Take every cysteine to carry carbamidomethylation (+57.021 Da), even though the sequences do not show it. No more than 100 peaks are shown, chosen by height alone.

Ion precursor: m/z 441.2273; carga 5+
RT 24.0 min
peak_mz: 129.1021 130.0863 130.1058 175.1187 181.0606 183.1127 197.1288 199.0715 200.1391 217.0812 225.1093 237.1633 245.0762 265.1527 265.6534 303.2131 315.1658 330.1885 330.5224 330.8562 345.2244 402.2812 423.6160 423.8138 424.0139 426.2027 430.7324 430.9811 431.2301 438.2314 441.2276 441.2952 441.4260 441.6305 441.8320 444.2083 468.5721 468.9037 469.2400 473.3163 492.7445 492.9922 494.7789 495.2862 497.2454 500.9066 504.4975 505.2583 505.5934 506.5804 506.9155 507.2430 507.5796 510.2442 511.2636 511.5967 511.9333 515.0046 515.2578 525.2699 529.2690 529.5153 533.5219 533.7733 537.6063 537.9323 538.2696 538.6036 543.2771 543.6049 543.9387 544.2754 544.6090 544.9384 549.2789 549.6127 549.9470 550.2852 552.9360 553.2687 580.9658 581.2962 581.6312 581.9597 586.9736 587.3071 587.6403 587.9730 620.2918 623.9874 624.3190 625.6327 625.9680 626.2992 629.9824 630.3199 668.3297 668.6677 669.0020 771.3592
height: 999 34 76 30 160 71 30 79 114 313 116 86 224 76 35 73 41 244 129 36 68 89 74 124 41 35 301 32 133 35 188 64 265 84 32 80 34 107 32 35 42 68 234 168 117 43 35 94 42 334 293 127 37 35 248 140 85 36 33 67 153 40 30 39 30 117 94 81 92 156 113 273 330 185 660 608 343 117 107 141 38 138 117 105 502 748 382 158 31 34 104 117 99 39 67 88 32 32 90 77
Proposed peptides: unknown
Measured neutral mass: 2201.100 Da

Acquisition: Material from Homo sapiens was analysed. Tandem mass spectra were obtained by HCD.